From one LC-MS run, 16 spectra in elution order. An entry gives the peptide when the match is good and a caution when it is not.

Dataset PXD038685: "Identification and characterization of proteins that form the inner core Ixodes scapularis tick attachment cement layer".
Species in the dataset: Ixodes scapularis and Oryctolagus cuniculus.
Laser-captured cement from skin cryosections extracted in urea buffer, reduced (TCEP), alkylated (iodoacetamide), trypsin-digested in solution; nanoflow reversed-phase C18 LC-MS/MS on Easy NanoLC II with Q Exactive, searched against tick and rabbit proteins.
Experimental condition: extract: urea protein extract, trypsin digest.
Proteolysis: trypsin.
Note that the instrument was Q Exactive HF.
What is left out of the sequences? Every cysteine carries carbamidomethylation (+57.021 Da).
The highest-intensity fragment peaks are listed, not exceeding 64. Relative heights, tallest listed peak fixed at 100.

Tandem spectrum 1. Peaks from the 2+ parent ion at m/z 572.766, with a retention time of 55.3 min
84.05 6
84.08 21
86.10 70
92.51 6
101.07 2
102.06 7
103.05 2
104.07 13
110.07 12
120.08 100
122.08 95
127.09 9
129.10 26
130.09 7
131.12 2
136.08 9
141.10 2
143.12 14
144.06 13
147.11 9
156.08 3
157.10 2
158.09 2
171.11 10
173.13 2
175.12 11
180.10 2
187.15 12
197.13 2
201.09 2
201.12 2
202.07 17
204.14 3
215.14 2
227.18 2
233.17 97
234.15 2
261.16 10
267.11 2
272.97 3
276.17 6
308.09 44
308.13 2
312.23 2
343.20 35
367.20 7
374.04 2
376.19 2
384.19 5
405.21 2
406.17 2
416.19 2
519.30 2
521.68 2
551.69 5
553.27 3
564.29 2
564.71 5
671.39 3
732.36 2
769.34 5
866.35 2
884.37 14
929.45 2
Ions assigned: [(147.11, "y1"), (204.14, "y2"), (367.20, "y3"), (553.27, "y5"), (769.34, "y7"), (884.37, "y8"), (261.16, "b2"), (376.19, "b3"), (129.10, "y1-H2O"), (130.09, "y1-NH3"), (866.35, "y8-H2O"), (233.17, "a2"), (84.05, "immonium E-H2O"), (84.08, "immonium K-NH3"), (86.10, "immonium L/I"), (102.06, "immonium E"), (120.08, "immonium F"), (136.08, "immonium Y")]
Matches:
#1 FIDTDGEYGK | 0.99

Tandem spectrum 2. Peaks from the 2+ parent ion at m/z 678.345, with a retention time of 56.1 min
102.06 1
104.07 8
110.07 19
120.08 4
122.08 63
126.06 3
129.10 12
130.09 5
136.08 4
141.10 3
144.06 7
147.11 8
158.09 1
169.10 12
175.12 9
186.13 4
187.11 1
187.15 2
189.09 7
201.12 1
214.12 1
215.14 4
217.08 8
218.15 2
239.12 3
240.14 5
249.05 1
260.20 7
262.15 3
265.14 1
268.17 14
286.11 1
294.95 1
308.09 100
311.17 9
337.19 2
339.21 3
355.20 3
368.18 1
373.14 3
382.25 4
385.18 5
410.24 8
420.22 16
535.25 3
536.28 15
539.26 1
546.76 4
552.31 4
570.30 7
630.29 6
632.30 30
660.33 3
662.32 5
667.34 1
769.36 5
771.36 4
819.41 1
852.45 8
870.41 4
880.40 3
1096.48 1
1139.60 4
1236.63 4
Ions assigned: [(147.11, "y1"), (260.20, "y2"), (552.31, "y4"), (667.34, "y5"), (852.45, "y7"), (1139.60, "y10"), (570.30, "y10(2+)"), (217.08, "b2"), (1096.48, "b10"), (129.10, "y1-H2O"), (130.09, "y1-NH3"), (286.11, "b3-H2O"), (373.14, "b4-H2O"), (189.09, "a2"), (102.06, "immonium E"), (136.08, "immonium Y")]
Matches:
#1 SESSLGKDYELK | 0.90

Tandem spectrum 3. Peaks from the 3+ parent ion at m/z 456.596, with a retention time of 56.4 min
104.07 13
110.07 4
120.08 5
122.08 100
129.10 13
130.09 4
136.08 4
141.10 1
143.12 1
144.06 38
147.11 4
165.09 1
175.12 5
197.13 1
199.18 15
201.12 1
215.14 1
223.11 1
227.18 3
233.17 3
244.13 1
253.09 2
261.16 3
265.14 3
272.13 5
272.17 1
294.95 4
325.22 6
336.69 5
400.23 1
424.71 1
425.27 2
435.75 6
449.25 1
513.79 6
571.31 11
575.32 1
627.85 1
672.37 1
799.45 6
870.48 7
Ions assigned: [(147.11, "y1"), (799.45, "y8"), (400.23, "y8(2+)"), (870.48, "y9"), (435.75, "y9(2+)"), (513.79, "y11(2+)"), (571.31, "y12(2+)"), (627.85, "y13(2+)"), (227.18, "b2"), (129.10, "y1-H2O"), (130.09, "y1-NH3"), (199.18, "a2"), (272.13, "internal-DGV")]
Matches:
#1 LIDGVAGPRPGSTK | 0.90
Protein match: Hemelipoglycoprotein, putative (IscW_ISCW012423, B7QGE2); Protein positions: 531-544; Taxon: Ixodes scapularis

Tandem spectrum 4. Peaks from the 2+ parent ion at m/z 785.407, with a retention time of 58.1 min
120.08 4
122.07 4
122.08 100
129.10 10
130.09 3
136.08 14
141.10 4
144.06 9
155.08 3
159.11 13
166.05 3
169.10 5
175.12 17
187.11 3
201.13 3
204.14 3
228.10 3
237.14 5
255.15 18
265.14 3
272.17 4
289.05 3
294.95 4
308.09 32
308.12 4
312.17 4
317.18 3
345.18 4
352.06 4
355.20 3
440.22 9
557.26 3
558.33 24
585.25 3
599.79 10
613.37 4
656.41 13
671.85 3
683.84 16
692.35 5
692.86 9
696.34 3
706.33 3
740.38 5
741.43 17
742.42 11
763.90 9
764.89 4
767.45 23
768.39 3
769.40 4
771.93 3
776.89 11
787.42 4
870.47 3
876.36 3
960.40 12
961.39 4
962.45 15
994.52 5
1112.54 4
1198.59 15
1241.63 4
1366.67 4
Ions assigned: [(175.12, "y1"), (272.17, "y2"), (962.45, "y8"), (692.35, "y12(2+)"), (187.11, "b2"), (355.20, "b4"), (1241.63, "b11"), (255.15, "y2-NH3"), (312.17, "y3-NH3"), (1198.59, "y10-NH3"), (599.79, "y10-NH3(2+)"), (1366.67, "y12-NH3"), (683.84, "y12-NH3(2+)"), (169.10, "b2-H2O"), (159.11, "a2"), (776.89, "parent-NH3(2+)"), (120.08, "immonium F")]
Matches:
#1 SVPAPRPQCTFGPR | 0.90
Protein match: Peroxinectin, putative (IscW_ISCW007552, B7PUM7); Protein positions: 379-392; Taxon: Ixodes scapularis

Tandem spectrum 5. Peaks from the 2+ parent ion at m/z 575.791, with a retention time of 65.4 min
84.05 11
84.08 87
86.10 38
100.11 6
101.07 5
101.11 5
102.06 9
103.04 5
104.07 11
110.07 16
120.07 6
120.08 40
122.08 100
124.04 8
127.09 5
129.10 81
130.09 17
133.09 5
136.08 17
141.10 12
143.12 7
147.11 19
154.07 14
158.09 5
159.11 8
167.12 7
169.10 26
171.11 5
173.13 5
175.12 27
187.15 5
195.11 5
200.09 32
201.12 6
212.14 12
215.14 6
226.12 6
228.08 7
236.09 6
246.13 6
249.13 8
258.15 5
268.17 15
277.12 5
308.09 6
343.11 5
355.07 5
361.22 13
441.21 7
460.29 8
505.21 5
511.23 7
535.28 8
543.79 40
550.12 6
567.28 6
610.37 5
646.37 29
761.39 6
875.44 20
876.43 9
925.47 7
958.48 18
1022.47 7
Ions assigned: [(175.12, "y1"), (361.22, "y3"), (460.29, "y4"), (646.37, "y5"), (761.39, "y6"), (875.44, "y7"), (1022.47, "y8"), (505.21, "b4"), (158.09, "y1-NH3"), (958.48, "y8-CH4SO"), (212.14, "b2-CH4SO"), (441.21, "b4-CH4SO"), (101.11, "a1"), (543.79, "parent-CH4SO(2+)"), (567.28, "parent-NH3(2+)"), (84.08, "immonium K-NH3")]
Matches:
#1 KM(+15.99)NDWVSVR | 0.90
Protein match: Lysosomal acid phosphatase, putative (8028036, B7PCV9); Protein positions: 189-197; Taxon: Ixodes scapularis

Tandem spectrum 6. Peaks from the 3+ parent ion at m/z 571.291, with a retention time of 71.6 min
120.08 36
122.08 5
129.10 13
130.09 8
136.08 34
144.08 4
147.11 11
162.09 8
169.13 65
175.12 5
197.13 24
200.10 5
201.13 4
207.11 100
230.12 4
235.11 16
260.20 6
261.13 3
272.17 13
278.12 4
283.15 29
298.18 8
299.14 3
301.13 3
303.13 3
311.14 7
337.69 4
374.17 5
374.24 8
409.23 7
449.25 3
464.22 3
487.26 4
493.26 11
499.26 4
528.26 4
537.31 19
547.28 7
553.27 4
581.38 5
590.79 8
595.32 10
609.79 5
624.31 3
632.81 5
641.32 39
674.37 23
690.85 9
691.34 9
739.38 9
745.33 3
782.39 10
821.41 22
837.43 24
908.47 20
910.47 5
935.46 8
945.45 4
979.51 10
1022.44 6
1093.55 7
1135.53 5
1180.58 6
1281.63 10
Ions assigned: [(147.11, "y1"), (260.20, "y2"), (374.24, "y3"), (537.31, "y4"), (674.37, "y5"), (337.69, "y5(2+)"), (837.43, "y6"), (908.47, "y7"), (979.51, "y8"), (1093.55, "y9"), (547.28, "y9(2+)"), (1180.58, "y10"), (590.79, "y10(2+)"), (1281.63, "y11"), (641.32, "y11(2+)"), (690.85, "y12(2+)"), (739.38, "y13(2+)"), (493.26, "y13(3+)"), (235.11, "b2"), (129.10, "y1-H2O"), (130.09, "y1-NH3"), (632.81, "y11-NH3(2+)"), (207.11, "a2"), (169.13, "internal-PV-CO"), (197.13, "internal-PV"), (201.13, "internal-VT"), (278.12, "internal-YN"), (298.18, "internal-PVT"), (301.13, "internal-YH"), (303.13, "internal-TSN"), (374.17, "internal-TSNA"), (499.26, "internal-PVTSN"), (528.26, "internal-HYNI"), (120.08, "immonium F"), (136.08, "immonium Y")]
Matches:
#1 SFPVTSNAAYHYNIK | 0.99
Protein match: Putative vitellogenin-1 (A0A4D5RGV6); Protein positions: 240-254; Taxon: Ixodes scapularis

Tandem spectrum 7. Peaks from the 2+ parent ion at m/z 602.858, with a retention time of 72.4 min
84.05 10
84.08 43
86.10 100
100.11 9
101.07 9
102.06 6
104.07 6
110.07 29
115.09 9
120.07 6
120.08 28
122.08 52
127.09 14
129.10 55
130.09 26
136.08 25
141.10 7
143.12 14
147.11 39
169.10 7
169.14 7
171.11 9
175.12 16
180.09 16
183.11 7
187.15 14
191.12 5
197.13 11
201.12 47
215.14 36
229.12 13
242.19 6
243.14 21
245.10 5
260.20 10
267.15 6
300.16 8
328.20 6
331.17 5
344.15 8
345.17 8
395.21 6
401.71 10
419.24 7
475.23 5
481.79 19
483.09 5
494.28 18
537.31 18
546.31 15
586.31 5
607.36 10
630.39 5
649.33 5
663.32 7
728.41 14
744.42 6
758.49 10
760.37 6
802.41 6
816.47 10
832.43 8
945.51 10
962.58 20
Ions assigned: [(147.11, "y1"), (260.20, "y2"), (630.39, "y5"), (758.49, "y6"), (962.58, "y8"), (481.79, "y8(2+)"), (546.31, "y9(2+)"), (243.14, "b2"), (300.16, "b3"), (832.43, "b7"), (945.51, "b8"), (129.10, "y1-H2O"), (130.09, "y1-NH3"), (242.19, "y2-H2O"), (537.31, "y9-H2O(2+)"), (215.14, "a2"), (84.05, "immonium E-H2O"), (84.08, "immonium K-NH3"), (86.10, "immonium L/I"), (101.07, "immonium Q"), (102.06, "immonium E"), (120.08, "immonium F")]
Matches:
#1 IEGFKQELLK | 0.90
Further peaks fit a co-eluting peptide: DLDLCDKEAHIVYGR/3 at m/z 601.97, with y1 175.12, b2 229.12, b3 344.15, y3 395.21, y4 494.28, y5 607.36, y6 744.42

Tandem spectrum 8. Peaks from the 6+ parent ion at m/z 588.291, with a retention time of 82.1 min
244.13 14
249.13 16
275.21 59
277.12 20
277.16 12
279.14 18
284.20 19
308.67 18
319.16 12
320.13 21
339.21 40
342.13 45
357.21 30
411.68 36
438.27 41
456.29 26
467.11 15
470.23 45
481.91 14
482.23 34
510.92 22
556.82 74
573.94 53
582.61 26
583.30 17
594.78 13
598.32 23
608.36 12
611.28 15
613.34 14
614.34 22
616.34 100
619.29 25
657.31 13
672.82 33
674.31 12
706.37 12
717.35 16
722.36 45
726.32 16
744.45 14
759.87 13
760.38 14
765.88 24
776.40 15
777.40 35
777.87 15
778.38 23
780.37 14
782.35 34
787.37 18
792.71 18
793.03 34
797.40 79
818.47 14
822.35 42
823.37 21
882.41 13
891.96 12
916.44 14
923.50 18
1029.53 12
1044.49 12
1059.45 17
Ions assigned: [(275.21, "y2"), (616.34, "y5"), (308.67, "y5(2+)"), (611.28, "b5"), (726.32, "b6"), (1059.45, "b9"), (792.71, "b20(3+)"), (598.32, "y5-H2O")]
Matches:
#1 TDKEHDEGFCKPSIVSHFFNYEIKPEDKK | 0.60

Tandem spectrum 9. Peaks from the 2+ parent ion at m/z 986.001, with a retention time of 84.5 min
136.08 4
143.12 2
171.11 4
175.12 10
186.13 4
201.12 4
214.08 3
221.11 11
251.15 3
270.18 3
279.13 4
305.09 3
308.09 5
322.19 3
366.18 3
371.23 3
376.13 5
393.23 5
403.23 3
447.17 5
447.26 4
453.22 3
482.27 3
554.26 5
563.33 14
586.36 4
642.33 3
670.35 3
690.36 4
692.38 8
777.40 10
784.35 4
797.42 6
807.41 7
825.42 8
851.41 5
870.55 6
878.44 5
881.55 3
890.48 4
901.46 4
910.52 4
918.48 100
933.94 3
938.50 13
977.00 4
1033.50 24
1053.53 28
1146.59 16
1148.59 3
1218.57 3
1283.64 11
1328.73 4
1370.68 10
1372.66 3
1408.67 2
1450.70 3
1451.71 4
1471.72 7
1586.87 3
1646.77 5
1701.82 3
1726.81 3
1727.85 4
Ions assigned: [(175.12, "y1"), (322.19, "y2"), (393.23, "y3"), (563.33, "y5"), (692.38, "y6"), (918.48, "y8"), (1033.50, "y9"), (1146.59, "y10"), (1283.64, "y11"), (642.33, "y11(2+)"), (1370.68, "y12"), (1471.72, "y13"), (1701.82, "y15"), (851.41, "y15(2+)"), (171.11, "b2"), (270.18, "b3"), (371.23, "b4"), (825.42, "b8"), (938.50, "b9"), (1053.53, "b10"), (1408.67, "b13"), (670.35, "b7-H2O"), (807.41, "b8-H2O"), (143.12, "a2"), (797.42, "a8"), (977.00, "parent-H2O(2+)"), (201.12, "internal-VT"), (251.15, "internal-HL"), (366.18, "internal-HLD"), (453.22, "internal-SHLD")]
Matches:
#1 GLVTETSHLDPEEGIAFR | 0.99

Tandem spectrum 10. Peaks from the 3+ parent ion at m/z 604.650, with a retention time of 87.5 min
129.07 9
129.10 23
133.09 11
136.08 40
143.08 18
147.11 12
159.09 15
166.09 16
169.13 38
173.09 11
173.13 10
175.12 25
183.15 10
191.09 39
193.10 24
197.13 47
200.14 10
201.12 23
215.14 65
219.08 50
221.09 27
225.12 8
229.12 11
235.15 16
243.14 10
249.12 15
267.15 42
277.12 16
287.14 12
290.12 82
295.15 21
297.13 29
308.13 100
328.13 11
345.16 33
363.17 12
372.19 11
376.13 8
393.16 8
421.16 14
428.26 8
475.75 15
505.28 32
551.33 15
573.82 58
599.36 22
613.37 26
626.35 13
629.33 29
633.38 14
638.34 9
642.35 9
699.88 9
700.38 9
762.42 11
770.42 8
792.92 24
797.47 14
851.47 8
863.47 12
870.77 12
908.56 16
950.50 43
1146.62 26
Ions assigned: [(147.11, "y1"), (505.28, "y4"), (633.38, "y5"), (762.42, "y6"), (863.47, "y7"), (950.50, "y8"), (475.75, "y8(2+)"), (1146.62, "y10"), (573.82, "y10(2+)"), (638.34, "y11(2+)"), (243.14, "b2"), (129.10, "y1-H2O"), (629.33, "y11-H2O(2+)"), (225.12, "b2-H2O"), (372.19, "b3-H2O"), (215.14, "a2"), (642.35, "internal-PVSTEK")]
Matches:
#1 EIFFEPVSTEKPNFK | 0.99
Protein match: Kettin, putative (IscW_ISCW017764, B7PGA6); Protein positions: 825-839; Taxon: Ixodes scapularis

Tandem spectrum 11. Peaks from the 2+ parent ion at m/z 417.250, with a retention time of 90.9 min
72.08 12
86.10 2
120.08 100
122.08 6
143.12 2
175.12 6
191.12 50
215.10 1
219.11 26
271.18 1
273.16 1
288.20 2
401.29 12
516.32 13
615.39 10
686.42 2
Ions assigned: [(175.12, "y1"), (288.20, "y2"), (401.29, "y3"), (516.32, "y4"), (615.39, "y5"), (686.42, "y6"), (219.11, "b2"), (271.18, "y2-NH3"), (191.12, "a2"), (215.10, "internal-VD"), (72.08, "immonium V"), (86.10, "immonium L/I"), (120.08, "immonium F")]
Matches:
#1 FAVDLLR | 0.99

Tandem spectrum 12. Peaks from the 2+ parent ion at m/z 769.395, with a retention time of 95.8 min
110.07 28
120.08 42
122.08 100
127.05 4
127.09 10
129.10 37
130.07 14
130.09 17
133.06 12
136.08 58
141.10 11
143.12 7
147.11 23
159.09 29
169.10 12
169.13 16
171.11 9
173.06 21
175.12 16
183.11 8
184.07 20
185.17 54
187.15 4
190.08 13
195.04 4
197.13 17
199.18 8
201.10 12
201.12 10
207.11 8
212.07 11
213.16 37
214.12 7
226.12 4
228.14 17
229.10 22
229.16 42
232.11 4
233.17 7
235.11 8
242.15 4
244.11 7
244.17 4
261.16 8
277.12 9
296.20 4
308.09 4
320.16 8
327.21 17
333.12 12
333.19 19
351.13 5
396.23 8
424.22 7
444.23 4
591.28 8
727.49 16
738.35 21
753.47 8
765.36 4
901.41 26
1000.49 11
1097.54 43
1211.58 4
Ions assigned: [(147.11, "y1"), (333.19, "y2"), (591.28, "y4"), (738.35, "y5"), (901.41, "y6"), (1000.49, "y7"), (1097.54, "y8"), (1211.58, "y9"), (213.16, "b2"), (327.21, "b3"), (129.10, "y1-H2O"), (130.09, "y1-NH3"), (444.23, "y3-H2O"), (424.22, "b4-NH3"), (185.17, "a2"), (169.13, "internal-PV-CO"), (197.13, "internal-PV"), (201.10, "internal-NN-CO"), (228.14, "internal-LN"), (229.10, "internal-NN"), (277.12, "internal-FE"), (120.08, "immonium F"), (136.08, "immonium Y"), (159.09, "immonium W")]
Matches:
#1 VLNNPVYFEEWK | 0.99
Protein match: Aspartate aminotransferase (A0A4D5RJ07); Protein positions: 281-292; Taxon: Ixodes scapularis

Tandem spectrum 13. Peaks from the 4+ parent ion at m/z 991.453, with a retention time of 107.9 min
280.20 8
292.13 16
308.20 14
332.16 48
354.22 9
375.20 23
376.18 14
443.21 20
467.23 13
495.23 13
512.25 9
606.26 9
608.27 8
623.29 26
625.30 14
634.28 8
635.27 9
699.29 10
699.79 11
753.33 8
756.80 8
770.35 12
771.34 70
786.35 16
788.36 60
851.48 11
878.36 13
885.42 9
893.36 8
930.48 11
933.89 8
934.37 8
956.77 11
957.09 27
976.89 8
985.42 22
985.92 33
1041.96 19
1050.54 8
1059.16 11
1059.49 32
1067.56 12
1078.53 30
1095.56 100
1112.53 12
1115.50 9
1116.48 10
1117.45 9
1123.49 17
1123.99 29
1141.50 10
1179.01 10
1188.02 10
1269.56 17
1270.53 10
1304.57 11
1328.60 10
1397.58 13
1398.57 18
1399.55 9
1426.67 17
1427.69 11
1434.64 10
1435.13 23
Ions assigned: [(375.20, "y4"), (634.28, "y7"), (1397.58, "y14"), (699.29, "y14(2+)"), (756.80, "y15(2+)"), (985.42, "y19(2+)"), (1041.96, "y20(2+)"), (1123.49, "y21(2+)"), (1304.57, "y24(2+)"), (1434.64, "y26(2+)"), (956.77, "y26(3+)"), (1059.16, "y29(3+)"), (625.30, "b7"), (788.36, "b8"), (885.42, "b9"), (1095.56, "b11"), (976.89, "y19-NH3(2+)"), (1179.01, "y22-NH3(2+)"), (608.27, "b7-NH3"), (770.35, "b8-H2O"), (771.34, "b8-NH3"), (1078.53, "b11-NH3"), (1067.56, "a11"), (292.13, "internal-YQ"), (308.20, "internal-PPI"), (332.16, "internal-PYA"), (495.23, "internal-PYAY"), (623.29, "internal-PYAYQ"), (786.35, "internal-PYAYQY"), (699.79, "y14(2+)+i"), (985.92, "y19(2+)+i"), (1059.49, "y29(3+)+i"), (1123.99, "y21(2+)+i"), (1435.13, "y26(2+)+i")]
Matches:
#1 GPAGVENYPPIPYAYQYLSQLEDGSHSHEESGDGNGK | 0.90
Protein match: Cuticular protein, putative (IscW_ISCW017291, B7PA49); Protein positions: 8-44; Taxon: Ixodes scapularis

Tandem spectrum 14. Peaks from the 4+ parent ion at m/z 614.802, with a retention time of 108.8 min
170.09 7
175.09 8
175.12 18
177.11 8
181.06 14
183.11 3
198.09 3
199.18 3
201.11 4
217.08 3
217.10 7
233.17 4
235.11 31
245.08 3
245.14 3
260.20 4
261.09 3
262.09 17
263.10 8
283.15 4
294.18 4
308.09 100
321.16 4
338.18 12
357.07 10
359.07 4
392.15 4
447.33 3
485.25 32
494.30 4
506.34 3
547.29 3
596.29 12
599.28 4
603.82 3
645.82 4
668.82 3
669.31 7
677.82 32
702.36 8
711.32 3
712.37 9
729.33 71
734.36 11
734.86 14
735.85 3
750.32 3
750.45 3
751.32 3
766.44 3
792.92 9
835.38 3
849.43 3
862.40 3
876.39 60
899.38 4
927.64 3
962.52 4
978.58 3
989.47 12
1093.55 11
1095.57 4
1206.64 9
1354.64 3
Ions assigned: [(175.12, "y1"), (338.18, "y2"), (485.25, "y3"), (729.33, "y5"), (876.39, "y6"), (989.47, "y7"), (262.09, "b2"), (1354.64, "b11"), (677.82, "b11(2+)"), (734.36, "b12(2+)"), (321.16, "y2-NH3"), (596.29, "y4-H2O"), (711.32, "y5-H2O"), (198.09, "b2-CH4SO"), (668.82, "b11-H2O(2+)"), (669.31, "b11-NH3(2+)"), (217.08, "internal-SE"), (235.11, "internal-FD-CO"), (245.08, "internal-DE"), (263.10, "internal-FD"), (392.15, "internal-FDE"), (734.86, "b12(2+)+i")]
Matches:
#1 NM(+15.99)PFHIREPSEILFDEFYR | 0.90
Protein match: Putative vitellogenin-1 (A0A4D5RGV6); Protein positions: 450-468; Taxon: Ixodes scapularis

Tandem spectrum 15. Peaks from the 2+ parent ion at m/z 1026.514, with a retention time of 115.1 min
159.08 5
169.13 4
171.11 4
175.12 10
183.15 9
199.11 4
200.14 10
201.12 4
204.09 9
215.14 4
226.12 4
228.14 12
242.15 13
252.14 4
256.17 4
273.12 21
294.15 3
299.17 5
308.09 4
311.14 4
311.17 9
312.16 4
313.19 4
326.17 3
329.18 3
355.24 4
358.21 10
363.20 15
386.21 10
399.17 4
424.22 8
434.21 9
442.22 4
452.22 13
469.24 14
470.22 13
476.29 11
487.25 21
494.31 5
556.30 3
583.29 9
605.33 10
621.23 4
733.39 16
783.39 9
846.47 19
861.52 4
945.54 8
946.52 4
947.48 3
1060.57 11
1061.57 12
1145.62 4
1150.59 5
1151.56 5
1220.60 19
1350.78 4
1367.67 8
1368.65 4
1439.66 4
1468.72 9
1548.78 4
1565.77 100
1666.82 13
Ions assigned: [(175.12, "y1"), (363.20, "y3"), (476.29, "y4"), (605.33, "y5"), (733.39, "y6"), (846.47, "y7"), (945.54, "y8"), (1060.57, "y9"), (1220.60, "y10"), (1367.67, "y11"), (1468.72, "y12"), (1565.77, "y13"), (783.39, "y13(2+)"), (1666.82, "y14"), (947.48, "y16(2+)"), (159.08, "b2"), (273.12, "b3"), (386.21, "b4"), (487.25, "b5"), (469.24, "b5-H2O"), (470.22, "b5-NH3"), (358.21, "a4"), (171.11, "internal-TP-CO"), (199.11, "internal-TP"), (200.14, "internal-NL-CO"), (201.12, "internal-IS"), (215.14, "internal-LT"), (228.14, "internal-NL"), (242.15, "internal-IQ"), (299.17, "internal-ANL"), (311.17, "internal-NLT-H2O"), (329.18, "internal-NLT")]
Matches:
#1 SANLTPTFCDVIQEISTR | 0.99
Protein match: Acid methyltransferase, putative (IscW_ISCW000145, B7P2U5); Protein positions: 152-169; Taxon: Ixodes scapularis

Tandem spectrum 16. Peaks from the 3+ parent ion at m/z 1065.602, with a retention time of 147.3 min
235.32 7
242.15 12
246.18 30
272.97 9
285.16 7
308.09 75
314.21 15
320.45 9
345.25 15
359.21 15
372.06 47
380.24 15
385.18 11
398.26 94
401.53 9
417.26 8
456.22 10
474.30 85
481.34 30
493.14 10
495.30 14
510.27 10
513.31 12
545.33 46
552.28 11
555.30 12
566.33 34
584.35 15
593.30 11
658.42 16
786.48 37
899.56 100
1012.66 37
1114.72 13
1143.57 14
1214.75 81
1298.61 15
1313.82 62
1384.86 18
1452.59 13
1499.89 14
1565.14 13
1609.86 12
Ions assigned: [(246.18, "y2"), (345.25, "y3"), (474.30, "y4"), (545.33, "y5"), (658.42, "y6"), (786.48, "y7"), (899.56, "y8"), (1012.66, "y9"), (1214.75, "y11"), (1313.82, "y12"), (1384.86, "y13"), (314.21, "b3"), (513.31, "b6"), (584.35, "b7"), (1143.57, "b12"), (495.30, "b6-H2O"), (566.33, "b7-H2O"), (242.15, "internal-QL"), (285.16, "internal-NAV"), (385.18, "internal-AAQN")]
Matches:
#1 TLVAGAASSQEQLAVAAQNAVTTILQLAEVVK | 0.90
Protein match: Talin, putative (IscW_ISCW023338, B7QM86); Protein positions: 2102-2133; Taxon: Ixodes scapularis